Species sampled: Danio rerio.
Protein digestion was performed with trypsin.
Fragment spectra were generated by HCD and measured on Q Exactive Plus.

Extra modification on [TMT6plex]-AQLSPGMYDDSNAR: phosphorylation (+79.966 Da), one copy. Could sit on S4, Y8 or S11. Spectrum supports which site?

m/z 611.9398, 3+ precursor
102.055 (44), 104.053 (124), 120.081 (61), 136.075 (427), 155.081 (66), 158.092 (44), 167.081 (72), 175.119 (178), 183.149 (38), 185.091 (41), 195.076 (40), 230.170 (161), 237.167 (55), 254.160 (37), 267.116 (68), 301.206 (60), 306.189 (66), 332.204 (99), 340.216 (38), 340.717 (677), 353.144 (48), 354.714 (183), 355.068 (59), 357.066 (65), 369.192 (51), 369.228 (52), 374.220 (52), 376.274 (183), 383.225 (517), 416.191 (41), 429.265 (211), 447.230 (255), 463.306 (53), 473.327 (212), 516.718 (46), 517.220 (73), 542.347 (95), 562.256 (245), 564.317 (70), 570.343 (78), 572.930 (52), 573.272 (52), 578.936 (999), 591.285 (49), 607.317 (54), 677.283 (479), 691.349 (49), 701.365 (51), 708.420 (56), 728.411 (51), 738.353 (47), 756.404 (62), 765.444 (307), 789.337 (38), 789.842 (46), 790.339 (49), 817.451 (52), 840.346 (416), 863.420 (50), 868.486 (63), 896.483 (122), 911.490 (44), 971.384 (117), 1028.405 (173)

The signal assigned to y7 at 840.346, y8 at 971.384 and y9 at 1028.405 is compatible with S4 and not with Y8. The assignment to S4 agrees with y4 at 447.230, y6 at 677.283 and y7 at 840.346, while the assignment to S11 does not. The modification sits at S4, so the peptide is [TMT6plex]-AQLS[Phospho]PGMYDDSNAR.

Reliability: near certain, 99%
Identified fragments: 677.283: y6, 136.075: immonium Y, 840.346: y7, 765.444: b6-H3PO4, 447.230: y4, 562.256: y5, 429.265: b2, 175.119: y1, 1028.405: y9, 230.170: tag ion, 104.053: immonium M, 896.483: b7-H3PO4, 971.384: y8, 542.347: b3, 155.081: PG internal, 301.206: b1, 708.420: b5-H3PO4, 863.420: b6, 158.092: y1-NH3